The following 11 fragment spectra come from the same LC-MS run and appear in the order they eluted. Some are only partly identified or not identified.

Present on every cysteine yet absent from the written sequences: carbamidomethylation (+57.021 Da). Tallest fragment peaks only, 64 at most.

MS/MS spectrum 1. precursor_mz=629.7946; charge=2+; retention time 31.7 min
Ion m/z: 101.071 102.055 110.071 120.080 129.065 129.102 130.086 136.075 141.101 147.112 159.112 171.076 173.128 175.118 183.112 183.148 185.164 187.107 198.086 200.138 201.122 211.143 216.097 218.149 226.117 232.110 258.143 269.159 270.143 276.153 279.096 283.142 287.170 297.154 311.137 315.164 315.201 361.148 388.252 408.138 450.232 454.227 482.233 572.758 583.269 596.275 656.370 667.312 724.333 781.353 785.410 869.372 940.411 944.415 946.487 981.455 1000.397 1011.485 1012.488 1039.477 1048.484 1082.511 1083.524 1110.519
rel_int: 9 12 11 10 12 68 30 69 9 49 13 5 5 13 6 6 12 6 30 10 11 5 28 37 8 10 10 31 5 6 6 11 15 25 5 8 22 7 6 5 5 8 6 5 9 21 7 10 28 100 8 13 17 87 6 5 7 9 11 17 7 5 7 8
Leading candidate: AGSVYGGAGGYGSR 99%
Error: +0.7 ppm; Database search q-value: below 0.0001; Neutral mass: 1257.575 Da
Labelled peaks: 781.353 -> y9, 944.415 -> y10, 136.075 -> immonium Y, 198.086 -> b3-H2O, 216.097 -> b3, 724.333 -> y8, 297.154 -> b4-H2O, 596.275 -> y6, 940.411 -> b11, 287.170 -> a4, 159.112 -> internal SV-CO, 175.118 -> y1, 129.065 -> b2, 667.312 -> y7, 101.071 -> a2, 315.164 -> b4, 482.233 -> y4, 187.107 -> internal SV

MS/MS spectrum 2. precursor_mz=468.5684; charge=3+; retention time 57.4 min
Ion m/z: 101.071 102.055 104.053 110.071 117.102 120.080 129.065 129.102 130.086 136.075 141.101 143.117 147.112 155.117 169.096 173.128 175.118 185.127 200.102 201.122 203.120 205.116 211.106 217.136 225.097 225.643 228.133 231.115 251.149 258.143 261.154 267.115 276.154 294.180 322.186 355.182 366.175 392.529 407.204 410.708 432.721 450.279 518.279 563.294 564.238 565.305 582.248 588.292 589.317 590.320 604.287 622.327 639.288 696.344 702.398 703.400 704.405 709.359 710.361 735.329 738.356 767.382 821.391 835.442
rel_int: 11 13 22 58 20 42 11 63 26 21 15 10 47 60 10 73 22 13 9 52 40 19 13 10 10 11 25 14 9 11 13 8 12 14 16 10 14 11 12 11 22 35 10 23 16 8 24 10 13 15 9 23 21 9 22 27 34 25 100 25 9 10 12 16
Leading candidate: DLHSELSGDFRK 99%
Error: -0.5 ppm; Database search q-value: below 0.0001; Neutral mass: 1402.683 Da
Labelled peaks: 129.102 -> y1-H2O, 110.071 -> immonium H, 201.122 -> a2, 147.112 -> y1, 120.080 -> immonium F, 450.279 -> y3, 130.086 -> y1-NH3, 709.359 -> y6, 582.248 -> b5, 622.327 -> y5, 564.238 -> b5-H2O, 366.175 -> b3, 211.106 -> b2-H2O, 102.055 -> immonium E, 258.143 -> internal LSG, 225.643 -> y3^2, 392.529 -> y10^3, 588.292 -> y10^2, 355.182 -> y6^2, 565.305 -> y4

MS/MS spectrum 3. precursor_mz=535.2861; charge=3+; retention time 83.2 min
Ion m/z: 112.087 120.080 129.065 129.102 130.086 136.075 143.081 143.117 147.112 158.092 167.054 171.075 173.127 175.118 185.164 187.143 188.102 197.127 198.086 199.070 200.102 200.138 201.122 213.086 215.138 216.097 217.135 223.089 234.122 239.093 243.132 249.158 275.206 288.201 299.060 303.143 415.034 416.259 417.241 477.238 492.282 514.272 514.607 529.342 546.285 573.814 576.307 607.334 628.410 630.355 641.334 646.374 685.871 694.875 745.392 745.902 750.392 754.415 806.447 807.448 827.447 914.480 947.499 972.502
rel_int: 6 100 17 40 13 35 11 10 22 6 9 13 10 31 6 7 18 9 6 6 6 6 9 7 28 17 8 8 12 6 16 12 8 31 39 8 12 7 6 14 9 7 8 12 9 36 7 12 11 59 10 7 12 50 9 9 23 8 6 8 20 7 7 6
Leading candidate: NTELYRPALEELR 99%
Error: -0.1 ppm; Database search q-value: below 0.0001; Neutral mass: 1602.836 Da
Labelled peaks: 630.355 -> y10^2, 694.875 -> y11^2, 573.814 -> y9^2, 136.075 -> immonium Y, 288.201 -> y2, 175.118 -> y1, 188.102 -> a2, 216.097 -> b2, 685.871 -> y11-H2O^2, 492.282 -> y8^2, 546.285 -> y4, 158.092 -> y1-NH3, 199.070 -> b2-NH3, 198.086 -> b2-H2O, 417.241 -> y3, 112.087 -> immonium R-NH3

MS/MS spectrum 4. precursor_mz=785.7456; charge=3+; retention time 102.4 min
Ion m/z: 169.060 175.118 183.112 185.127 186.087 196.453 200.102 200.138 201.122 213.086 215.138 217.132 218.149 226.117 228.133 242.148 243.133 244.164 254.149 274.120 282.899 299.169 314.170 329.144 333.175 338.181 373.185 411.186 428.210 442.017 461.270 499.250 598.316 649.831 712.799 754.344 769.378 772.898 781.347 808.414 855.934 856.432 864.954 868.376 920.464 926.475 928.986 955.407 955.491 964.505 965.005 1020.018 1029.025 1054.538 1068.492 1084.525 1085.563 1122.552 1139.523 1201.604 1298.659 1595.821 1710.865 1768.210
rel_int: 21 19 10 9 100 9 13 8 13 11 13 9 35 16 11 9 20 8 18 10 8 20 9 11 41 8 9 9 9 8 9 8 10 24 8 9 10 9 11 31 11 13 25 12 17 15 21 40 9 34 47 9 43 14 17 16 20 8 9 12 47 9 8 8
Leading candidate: ANLEAQIAEAEERGELAVKDAK 90%
Error: +3.1 ppm; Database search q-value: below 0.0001; Neutral mass: 2354.215 Da
Labelled peaks: 186.087 -> b2, 965.005 -> y18^2 13C, 1029.025 -> y19^2, 333.175 -> y3, 218.149 -> y2, 964.505 -> y18^2, 808.414 -> y15^2, 864.954 -> y16^2, 928.986 -> y17^2, 169.060 -> b2-NH3, 299.169 -> b3, 1085.563 -> y20^2, 243.133 -> internal LE, 920.464 -> y17-NH3^2, 201.122 -> y2-NH3, 200.102 -> internal AQ, 215.138 -> internal LE-CO, 228.133 -> internal NL, 329.144 -> internal EAQ, 428.210 -> b4, 955.491 -> y18-H2O^2, 772.898 -> y14^2, 242.148 -> internal QI, 461.270 -> y4, 185.127 -> internal IA, 1020.018 -> y19-H2O^2, 411.186 -> b4-NH3, 314.170 -> internal LEA, 200.138 -> y2-H2O, 499.250 -> b5

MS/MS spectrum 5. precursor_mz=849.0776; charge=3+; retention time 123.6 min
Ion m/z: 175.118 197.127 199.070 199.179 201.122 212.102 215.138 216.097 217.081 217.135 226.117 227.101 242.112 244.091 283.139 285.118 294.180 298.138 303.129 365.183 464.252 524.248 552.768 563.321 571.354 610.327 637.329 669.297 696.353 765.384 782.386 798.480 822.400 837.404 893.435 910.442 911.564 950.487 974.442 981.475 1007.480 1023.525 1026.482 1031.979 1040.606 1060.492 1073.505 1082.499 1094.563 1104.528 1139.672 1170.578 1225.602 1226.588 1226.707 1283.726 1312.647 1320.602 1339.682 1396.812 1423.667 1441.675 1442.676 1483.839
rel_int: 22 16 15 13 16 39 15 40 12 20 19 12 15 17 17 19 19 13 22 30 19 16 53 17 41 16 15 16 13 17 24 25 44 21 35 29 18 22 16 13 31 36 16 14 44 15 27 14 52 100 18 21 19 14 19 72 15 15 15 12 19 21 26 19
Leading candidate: LMTGEHIGALAMSEPNAGSDVVSMK 98%
Error: +3.4 ppm; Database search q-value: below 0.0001; Neutral mass: 2544.211 Da
Labelled peaks: 1104.528 -> y11, 552.768 -> y11^2, 1094.563 -> b11, 822.400 -> y8, 216.097 -> internal AGS, 212.102 -> internal PN, 1023.525 -> b10, 893.435 -> y9, 1007.480 -> y10, 365.183 -> y3, 910.442 -> b9, 1442.676 -> b14 13C, 782.386 -> b7, 1441.675 -> b14, 217.135 -> a2, 1423.667 -> b14-H2O, 1225.602 -> b12, 464.252 -> y4, 283.139 -> internal PNA, 563.321 -> y5, 765.384 -> y7, 669.297 -> b6, 1312.647 -> b13, 1320.602 -> y13, 199.070 -> internal SE-H2O, 1082.499 -> b22-NH3^2, 217.081 -> internal SE, 227.101 -> internal EP

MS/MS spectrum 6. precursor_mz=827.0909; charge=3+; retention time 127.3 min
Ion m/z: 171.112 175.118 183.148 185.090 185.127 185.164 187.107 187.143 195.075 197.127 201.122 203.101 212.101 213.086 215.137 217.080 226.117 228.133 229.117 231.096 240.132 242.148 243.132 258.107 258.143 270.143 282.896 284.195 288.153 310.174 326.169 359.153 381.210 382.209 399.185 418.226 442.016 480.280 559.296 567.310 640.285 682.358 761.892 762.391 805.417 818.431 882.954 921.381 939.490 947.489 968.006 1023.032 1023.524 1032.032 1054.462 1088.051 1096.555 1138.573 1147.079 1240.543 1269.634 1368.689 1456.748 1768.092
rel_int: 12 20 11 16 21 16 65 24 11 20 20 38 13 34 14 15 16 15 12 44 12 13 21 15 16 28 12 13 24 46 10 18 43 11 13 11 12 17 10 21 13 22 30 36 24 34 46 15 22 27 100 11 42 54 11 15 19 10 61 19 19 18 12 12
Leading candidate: SVTEQGLELSNEERNLLSVAYK 99%
Error: -3.8 ppm; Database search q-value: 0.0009; Neutral mass: 2478.251 Da
Labelled peaks: 968.006 -> y17^2, 187.107 -> b2, 1147.079 -> y20^2, 1032.032 -> y18^2, 310.174 -> y2, 882.954 -> y15^2, 231.096 -> internal TE, 381.210 -> y3, 1023.524 -> y18-NH3^2, 203.101 -> internal TE-CO, 762.391 -> y13^2 13C, 213.086 -> internal TE-H2O, 818.431 -> y14^2, 761.892 -> y13^2, 270.143 -> b3-H2O, 288.153 -> b3, 939.490 -> y16^2, 243.132 -> internal LE, 567.310 -> y5, 201.122 -> internal VT, 1096.555 -> y19^2, 359.153 -> internal TEQ, 480.280 -> y4, 258.143 -> internal SVA, 1088.051 -> y19-NH3^2, 228.133 -> internal NL, 258.107 -> internal EQ, 215.137 -> internal LE-CO, 399.185 -> b4-H2O, 240.132 -> internal SVA-H2O, 171.112 -> internal GL, 1023.032 -> y18-H2O^2, 1138.573 -> y20-NH3^2

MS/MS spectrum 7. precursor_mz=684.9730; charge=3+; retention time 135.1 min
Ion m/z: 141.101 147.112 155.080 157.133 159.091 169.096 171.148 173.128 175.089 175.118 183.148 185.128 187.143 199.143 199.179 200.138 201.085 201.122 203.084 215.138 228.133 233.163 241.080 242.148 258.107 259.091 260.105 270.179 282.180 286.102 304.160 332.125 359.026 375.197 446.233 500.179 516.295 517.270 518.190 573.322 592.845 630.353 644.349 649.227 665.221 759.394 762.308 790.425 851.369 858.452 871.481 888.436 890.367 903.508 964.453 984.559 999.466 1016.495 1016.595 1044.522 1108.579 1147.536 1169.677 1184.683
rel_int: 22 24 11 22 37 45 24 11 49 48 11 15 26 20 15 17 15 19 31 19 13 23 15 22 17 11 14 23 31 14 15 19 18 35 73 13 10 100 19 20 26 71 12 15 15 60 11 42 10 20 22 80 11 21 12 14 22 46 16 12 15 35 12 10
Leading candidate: AMEADMLQM(ox)QEELAAAER 85%; AMEADM(ox)LQMQEELAAAER 15%
Error: +0.5 ppm; Neutral mass: 2051.897 Da
Labelled peaks (best match): 517.270 -> y5, 888.436 -> y8, 446.233 -> y4, 630.353 -> y6, 759.394 -> y7, 175.089 -> a2, 175.118 -> y1, 1016.495 -> y9, 375.197 -> y3, 203.084 -> b2, 999.466 -> y9-NH3, 242.148 -> internal LQ, 157.133 -> internal LA-CO, 332.125 -> b3, 518.190 -> b5, 258.107 -> internal QE, 304.160 -> y2, 649.227 -> b6, 241.080 -> internal EE-H2O, 185.128 -> internal LA, 201.085 -> internal EA, 500.179 -> b5-H2O, 890.367 -> b8, 762.308 -> b7, 259.091 -> internal EE

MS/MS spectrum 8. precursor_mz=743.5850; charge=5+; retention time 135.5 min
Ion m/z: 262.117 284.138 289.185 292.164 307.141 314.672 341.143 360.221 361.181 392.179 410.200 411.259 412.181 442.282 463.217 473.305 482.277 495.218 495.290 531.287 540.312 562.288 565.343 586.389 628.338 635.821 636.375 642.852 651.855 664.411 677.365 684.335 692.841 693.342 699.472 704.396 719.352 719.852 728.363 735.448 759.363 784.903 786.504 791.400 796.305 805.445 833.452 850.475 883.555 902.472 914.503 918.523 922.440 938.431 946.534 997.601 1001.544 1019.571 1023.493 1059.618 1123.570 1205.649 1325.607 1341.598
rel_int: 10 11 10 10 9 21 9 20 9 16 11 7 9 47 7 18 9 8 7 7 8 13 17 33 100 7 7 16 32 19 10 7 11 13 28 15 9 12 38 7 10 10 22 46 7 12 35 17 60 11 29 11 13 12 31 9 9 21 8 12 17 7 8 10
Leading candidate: KHTVVVADTGDFNAIDEYKPQDATTNPSLILAAAK 99%
Error: -1.7 ppm; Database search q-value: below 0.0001; Neutral mass: 3712.889 Da
Labelled peaks: 883.555 -> y9, 442.282 -> y9^2, 728.363 -> b14^2, 833.452 -> b8-NH3, 586.389 -> y6, 699.472 -> y7, 786.504 -> y8, 360.221 -> y4, 664.411 -> b6, 473.305 -> y5, 1123.570 -> b11, 565.343 -> b5, 850.475 -> b8, 562.288 -> b11^2, 693.342 -> b13^2 13C, 719.852 -> b14-NH3^2, 692.841 -> b13^2, 292.164 -> internal YK, 289.185 -> y3, 262.117 -> internal FN, 784.903 -> b15^2, 997.601 -> y10, 412.181 -> internal PQDA, 341.143 -> internal PQD, 719.352 -> b14-H2O^2, 684.335 -> b13-NH3^2, 735.448 -> b7, 635.821 -> b12^2, 411.259 -> internal PSLI

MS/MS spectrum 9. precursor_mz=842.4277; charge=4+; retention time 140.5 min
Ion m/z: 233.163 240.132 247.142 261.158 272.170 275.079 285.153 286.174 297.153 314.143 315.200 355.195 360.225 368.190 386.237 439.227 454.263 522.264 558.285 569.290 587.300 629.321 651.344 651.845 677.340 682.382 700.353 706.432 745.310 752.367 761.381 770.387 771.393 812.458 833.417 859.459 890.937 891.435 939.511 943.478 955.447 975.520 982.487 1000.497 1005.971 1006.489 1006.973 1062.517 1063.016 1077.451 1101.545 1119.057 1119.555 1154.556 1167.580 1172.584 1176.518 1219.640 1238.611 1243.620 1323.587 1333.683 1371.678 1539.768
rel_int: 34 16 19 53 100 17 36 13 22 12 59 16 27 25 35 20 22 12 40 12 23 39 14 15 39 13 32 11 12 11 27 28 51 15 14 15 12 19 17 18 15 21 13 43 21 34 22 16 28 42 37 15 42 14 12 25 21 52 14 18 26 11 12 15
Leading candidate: ALTSVDIGSLICNVGAGGAAPAGAAATGTAAAAGDAPAK 90%
Error: -2.0 ppm; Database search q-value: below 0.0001; Neutral mass: 3365.682 Da
Labelled peaks: 315.200 -> y3, 771.393 -> y9, 1000.497 -> y12, 558.285 -> y6, 629.321 -> y7, 677.340 -> y17-H2O^2, 1101.545 -> y13, 285.153 -> internal VGAG, 386.237 -> y4, 700.353 -> y8, 770.387 -> y19^2, 761.381 -> y19-H2O^2, 368.190 -> internal PAGAA, 1172.584 -> y14, 587.300 -> b6, 454.263 -> b5-H2O, 297.153 -> internal GAAP, 439.227 -> internal PAGAAA, 943.478 -> y11, 1243.620 -> y15, 275.079 -> internal CN, 939.511 -> b10-H2O, 355.195 -> b4-H2O, 240.132 -> internal AAP, 1539.768 -> y19, 286.174 -> b3, 982.487 -> y12-H2O, 569.290 -> b6-H2O, 1371.678 -> y17

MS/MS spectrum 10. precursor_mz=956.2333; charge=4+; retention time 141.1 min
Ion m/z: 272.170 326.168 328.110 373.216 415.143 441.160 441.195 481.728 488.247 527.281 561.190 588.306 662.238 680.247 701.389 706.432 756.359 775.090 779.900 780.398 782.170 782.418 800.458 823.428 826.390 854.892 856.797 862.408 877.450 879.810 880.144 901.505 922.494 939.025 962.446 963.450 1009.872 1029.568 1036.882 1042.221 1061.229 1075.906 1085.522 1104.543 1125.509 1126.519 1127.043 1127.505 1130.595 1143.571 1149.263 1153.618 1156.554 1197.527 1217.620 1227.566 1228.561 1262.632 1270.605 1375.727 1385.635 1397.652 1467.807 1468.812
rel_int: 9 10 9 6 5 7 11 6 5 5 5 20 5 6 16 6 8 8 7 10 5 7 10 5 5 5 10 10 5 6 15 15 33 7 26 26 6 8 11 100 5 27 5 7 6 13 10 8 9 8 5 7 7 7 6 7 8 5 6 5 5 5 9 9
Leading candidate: LTTPSYGDLNHLVSATM(ox)SGVTTCLRFPGQLNADLR 60%
Neutral mass: 3820.904 Da
Labelled peaks: 922.494 -> y16-NH3^2, 588.306 -> y5, 701.389 -> y6, 780.398 -> y13^2, 1127.043 -> y20^2, 1130.595 -> y10

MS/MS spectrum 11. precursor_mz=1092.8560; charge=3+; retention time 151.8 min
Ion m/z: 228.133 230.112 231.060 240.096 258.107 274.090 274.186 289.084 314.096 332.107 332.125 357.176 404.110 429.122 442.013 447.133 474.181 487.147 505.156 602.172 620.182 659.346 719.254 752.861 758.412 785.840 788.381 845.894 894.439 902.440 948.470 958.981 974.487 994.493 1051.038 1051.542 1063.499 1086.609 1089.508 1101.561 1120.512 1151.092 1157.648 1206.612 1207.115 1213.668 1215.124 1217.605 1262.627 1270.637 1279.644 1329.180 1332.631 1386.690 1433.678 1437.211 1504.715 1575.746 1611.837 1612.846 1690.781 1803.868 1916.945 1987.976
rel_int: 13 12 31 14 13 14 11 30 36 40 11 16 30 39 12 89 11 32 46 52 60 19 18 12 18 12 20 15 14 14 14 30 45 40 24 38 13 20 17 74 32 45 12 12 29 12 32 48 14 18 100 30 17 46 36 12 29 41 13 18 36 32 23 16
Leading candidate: (ac)-MDDTDVEQVTLALLDAATDKDSEVQEQVR 99%
Error: +3.4 ppm; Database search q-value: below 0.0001; Neutral mass: 3275.546 Da
Labelled peaks: 1279.644 -> y23^2, 447.133 -> internal DDTD, 1101.561 -> y20^2, 620.182 -> b5, 602.172 -> b5-H2O, 1217.605 -> y10, 505.156 -> b4, 1386.690 -> y25^2, 974.487 -> y8, 1151.092 -> y21^2, 1575.746 -> y14, 994.493 -> y18^2, 332.107 -> internal DDT, 1051.542 -> y19^2 13C, 314.096 -> internal DDT-H2O, 1690.781 -> y15, 1433.678 -> y12, 1803.868 -> y16, 487.147 -> b4-H2O, 1215.124 -> y22^2, 231.060 -> internal DD, 289.084 -> b2, 958.981 -> y17^2, 1329.180 -> y24^2, 404.110 -> b3, 1207.115 -> y22-NH3^2 13C, 1504.715 -> y13, 1051.038 -> y19^2, 1916.945 -> y17, 788.381 -> y14^2, 659.346 -> y5, 758.412 -> y6, 1270.637 -> y23-H2O^2, 719.254 -> b6, 1089.508 -> y9, 1332.631 -> y11, 357.176 -> internal VEQ, 1987.976 -> y18, 845.894 -> y15^2, 240.096 -> internal EQ-H2O, 902.440 -> y16^2, 228.133 -> internal QV, 258.107 -> internal EQ, 230.112 -> internal EQ-CO, 1437.211 -> y26^2, 752.861 -> y13^2, 1206.612 -> y22-NH3^2, 274.186 -> y2

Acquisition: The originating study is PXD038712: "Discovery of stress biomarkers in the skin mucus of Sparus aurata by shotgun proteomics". The sample derives from Sparus aurata. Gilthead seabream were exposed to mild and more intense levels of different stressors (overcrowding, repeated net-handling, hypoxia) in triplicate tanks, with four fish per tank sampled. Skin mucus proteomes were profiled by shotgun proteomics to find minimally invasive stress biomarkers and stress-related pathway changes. The sample: material: skin mucus; treatment: hypoxia. The protease used was trypsin. What were the spectra measured on? Q Exactive.